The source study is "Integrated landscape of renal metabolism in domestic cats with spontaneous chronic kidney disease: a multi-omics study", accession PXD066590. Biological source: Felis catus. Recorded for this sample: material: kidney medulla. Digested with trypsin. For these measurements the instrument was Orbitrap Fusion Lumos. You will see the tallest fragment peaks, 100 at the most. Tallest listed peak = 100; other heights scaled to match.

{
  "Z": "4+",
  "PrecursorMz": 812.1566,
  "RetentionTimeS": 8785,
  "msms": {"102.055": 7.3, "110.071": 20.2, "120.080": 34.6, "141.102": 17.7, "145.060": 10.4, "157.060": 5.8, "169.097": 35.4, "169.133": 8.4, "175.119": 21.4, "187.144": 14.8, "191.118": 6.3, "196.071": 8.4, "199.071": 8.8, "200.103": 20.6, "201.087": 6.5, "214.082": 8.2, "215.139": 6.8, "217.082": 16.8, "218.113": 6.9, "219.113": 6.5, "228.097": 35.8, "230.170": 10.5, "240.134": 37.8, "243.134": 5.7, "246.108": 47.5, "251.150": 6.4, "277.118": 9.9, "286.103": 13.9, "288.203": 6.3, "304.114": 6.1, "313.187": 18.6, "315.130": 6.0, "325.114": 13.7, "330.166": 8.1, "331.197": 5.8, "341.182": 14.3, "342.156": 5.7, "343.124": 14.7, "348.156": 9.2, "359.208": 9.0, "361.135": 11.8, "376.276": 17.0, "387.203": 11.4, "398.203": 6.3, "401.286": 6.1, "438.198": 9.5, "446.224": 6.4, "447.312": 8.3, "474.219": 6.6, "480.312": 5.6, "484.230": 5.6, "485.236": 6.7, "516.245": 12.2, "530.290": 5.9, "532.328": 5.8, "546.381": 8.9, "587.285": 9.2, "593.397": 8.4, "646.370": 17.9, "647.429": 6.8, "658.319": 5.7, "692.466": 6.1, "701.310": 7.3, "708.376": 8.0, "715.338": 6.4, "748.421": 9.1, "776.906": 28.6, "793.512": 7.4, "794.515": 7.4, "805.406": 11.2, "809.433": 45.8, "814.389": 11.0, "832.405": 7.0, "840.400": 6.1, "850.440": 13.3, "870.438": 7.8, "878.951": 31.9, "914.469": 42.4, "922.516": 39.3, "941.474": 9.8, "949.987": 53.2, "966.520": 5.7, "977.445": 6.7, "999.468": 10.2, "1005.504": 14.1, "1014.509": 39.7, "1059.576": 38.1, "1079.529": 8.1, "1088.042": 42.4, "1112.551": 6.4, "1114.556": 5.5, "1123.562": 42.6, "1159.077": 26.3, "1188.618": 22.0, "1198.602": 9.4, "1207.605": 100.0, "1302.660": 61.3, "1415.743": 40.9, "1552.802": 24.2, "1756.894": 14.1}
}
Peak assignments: 175.119 y1 +R, 288.203 y2 +I, 401.286 y3 +I, 532.328 y4 +M, 646.370 y5 +N, 809.433 y6 +Y, 922.516 y7 +L, 1059.576 y8 +H, 530.290 y8^2, 1188.618 y9 +E, 1302.660 y10 +N, 1415.743 y11 +L, 708.376 y11^2, 1552.802 y12 +H, 776.906 y12^2, 850.440 y13^2 +F, 1756.894 y14 +G, 878.951 y14^2, 914.469 y15^2 +A, 949.987 y16^2 +A, 1014.509 y17^2 +E, 1088.042 y18^2 +F, 1123.562 y19^2 +A, 1159.077 y20^2 +A, 1207.605 y21^2 +P, 805.406 y21^3, 145.060 b2 +SG, 246.108 b3 +T, 832.405 b9, 870.438 y14-NH3^2, 941.474 y16-NH3^2, 1005.504 y17-H2O^2, 1079.529 y18-NH3^2, 1114.556 y19-H2O^2, 1198.602 y21-H2O^2, 228.097 b3-H2O, 341.182 b4-H2O, 398.203 b5-H2O, 485.236 b6-H2O, 701.310 b8-H2O, 814.389 b9-H2O, 218.113 a3, 141.102 int(PA-CO), 169.097 int(PA), 187.144 int(TI-CO), 191.118 int(AF-CO), 199.071 int(SE-H2O), 200.103 int(AAG), 201.087 int(EA), 215.139 int(TI), 217.082 int(SE), 219.113 int(AF), 240.134 int(PAA), 243.134 int(EL), 251.150 int(HL), 277.118 int(FE), 286.103 int(SSE-H2O), 304.114 int(SSE), 330.166 int(SEL), 342.156 int(GFH), 348.156 int(AFE), 361.135 int(GSSE), 387.203 int(PAAF), 516.245 int(PAAFE), 587.285 int(PAAFEA), 102.055 imm E, 110.071 imm H, 120.080 imm F
Plausible peptides:
  SGTIGSSELPAAFEAAGFHLNEHLYNMIIR (firm)
PTMs: none; Chemical formula: C145H221N39O44S; Theoretical neutral mass: 3244.5975 Da; Intensity explained: 83%; Backbone bonds with an ion: 23 of 29; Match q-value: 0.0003; Protein's organism: Felis catus; Measured neutral mass: 3244.597 Da